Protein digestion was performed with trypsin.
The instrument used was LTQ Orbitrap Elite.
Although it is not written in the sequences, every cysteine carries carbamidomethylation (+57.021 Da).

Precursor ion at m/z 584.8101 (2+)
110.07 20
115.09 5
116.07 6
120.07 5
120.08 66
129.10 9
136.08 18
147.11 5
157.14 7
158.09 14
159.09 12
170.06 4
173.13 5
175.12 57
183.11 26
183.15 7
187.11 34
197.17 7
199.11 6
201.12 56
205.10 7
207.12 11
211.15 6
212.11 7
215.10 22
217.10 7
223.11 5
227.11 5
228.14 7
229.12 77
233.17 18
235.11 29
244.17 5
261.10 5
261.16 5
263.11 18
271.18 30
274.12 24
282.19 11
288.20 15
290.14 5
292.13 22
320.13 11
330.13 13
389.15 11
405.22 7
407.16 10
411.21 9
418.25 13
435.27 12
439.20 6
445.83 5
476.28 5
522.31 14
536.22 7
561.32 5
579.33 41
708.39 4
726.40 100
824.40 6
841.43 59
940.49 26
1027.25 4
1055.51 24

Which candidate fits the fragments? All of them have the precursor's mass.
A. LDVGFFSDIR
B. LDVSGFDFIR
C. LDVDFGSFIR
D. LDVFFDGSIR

C (LDVDFGSFIR).

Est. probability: 99%
Assignments: 120.08 imm F, 158.09 y1-NH3, 175.12 y1, 187.11 internal DV-CO, 201.12 a2, 215.10 internal DV, 217.10 internal SF-H2O, 229.12 b2, 233.17 internal FI-CO, 235.11 internal SF, 261.16 internal FI, 263.11 internal DF, 271.18 y2-NH3, 274.12 internal FGS-H2O, 288.20 y2, 292.13 internal FGS, 320.13 internal DFG, 330.13 internal DVD, 418.25 y3-NH3, 435.27 y3, 522.31 y4, 561.32 y5-H2O, 579.33 y5, 708.39 y6-H2O, 726.40 y6, 824.40 y7-NH3, 841.43 y7, 940.49 y8, 1055.51 y9